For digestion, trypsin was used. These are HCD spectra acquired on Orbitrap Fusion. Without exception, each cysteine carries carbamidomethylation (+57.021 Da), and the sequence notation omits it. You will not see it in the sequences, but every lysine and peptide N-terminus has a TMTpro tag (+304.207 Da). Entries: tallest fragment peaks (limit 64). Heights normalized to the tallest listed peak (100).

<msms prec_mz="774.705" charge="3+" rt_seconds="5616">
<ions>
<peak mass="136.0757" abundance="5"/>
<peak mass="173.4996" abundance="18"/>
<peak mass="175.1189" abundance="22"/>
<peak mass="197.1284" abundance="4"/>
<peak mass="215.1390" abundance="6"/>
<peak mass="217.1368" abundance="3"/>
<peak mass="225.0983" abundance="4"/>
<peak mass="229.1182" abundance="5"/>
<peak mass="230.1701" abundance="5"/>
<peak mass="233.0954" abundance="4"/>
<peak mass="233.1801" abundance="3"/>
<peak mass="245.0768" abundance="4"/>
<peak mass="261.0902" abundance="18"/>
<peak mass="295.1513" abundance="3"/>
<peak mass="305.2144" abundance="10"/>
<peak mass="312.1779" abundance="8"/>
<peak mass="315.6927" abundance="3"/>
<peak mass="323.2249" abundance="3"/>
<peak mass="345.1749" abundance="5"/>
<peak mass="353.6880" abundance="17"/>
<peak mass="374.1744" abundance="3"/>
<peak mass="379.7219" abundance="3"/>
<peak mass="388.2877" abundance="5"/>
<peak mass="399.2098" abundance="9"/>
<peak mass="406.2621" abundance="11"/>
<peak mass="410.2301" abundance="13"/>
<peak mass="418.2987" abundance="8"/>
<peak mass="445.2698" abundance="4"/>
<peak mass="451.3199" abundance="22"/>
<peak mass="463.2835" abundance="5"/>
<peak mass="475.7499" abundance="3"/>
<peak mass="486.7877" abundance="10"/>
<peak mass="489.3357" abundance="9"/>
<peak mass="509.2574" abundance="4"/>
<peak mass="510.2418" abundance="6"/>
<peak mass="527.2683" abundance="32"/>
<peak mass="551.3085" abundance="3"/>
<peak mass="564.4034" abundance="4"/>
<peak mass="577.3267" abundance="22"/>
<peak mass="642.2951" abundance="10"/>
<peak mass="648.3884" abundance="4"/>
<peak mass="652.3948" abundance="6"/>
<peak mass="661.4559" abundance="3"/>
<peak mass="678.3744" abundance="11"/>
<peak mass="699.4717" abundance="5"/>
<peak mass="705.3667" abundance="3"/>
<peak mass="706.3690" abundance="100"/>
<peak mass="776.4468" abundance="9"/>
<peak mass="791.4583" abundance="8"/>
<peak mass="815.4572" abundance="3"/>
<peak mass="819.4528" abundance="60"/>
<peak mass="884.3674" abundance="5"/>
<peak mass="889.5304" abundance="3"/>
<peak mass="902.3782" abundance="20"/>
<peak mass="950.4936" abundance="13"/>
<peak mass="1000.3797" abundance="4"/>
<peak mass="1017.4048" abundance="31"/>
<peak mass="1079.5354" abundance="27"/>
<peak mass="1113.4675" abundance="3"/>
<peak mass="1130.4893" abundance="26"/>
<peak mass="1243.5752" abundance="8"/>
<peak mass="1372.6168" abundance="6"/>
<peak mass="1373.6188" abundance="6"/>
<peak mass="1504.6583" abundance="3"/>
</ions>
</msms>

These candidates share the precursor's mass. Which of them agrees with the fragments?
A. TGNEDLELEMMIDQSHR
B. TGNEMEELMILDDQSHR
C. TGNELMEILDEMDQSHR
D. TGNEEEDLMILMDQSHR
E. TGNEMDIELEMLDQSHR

Answer C: TGNELMEILDEMDQSHR. Match counts for b and y ions: 9 for A, 9 for B, 17 for C, 9 for D and 9 for E.

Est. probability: 99%
Annotated peaks:
m/z 175.12: y1
m/z 225.10: SH internal
m/z 229.12: LD internal
m/z 233.10: ME-CO internal
m/z 245.08: DE internal
m/z 261.09: ME internal
m/z 295.15: y2-NH3
m/z 305.21: cleaved tag
m/z 312.18: y2
m/z 374.17: ELM internal
m/z 399.21: y3
m/z 406.26: b1
m/z 445.27: b2-H2O
m/z 463.28: b2
m/z 509.26: y4-H2O
m/z 510.24: y4-NH3
m/z 527.27: y4
m/z 577.33: b3
m/z 642.30: y5
m/z 678.37: a4
m/z 706.37: b4
m/z 791.46: a5
m/z 819.45: b5
m/z 884.37: y7-H2O
m/z 902.38: y7
m/z 950.49: b6
m/z 1000.38: y8-NH3
m/z 1017.40: y8
m/z 1079.54: b7
m/z 1113.47: y9-NH3
m/z 1130.49: y9
m/z 1243.58: y10
m/z 1372.62: y11
m/z 1373.62: y11 isotope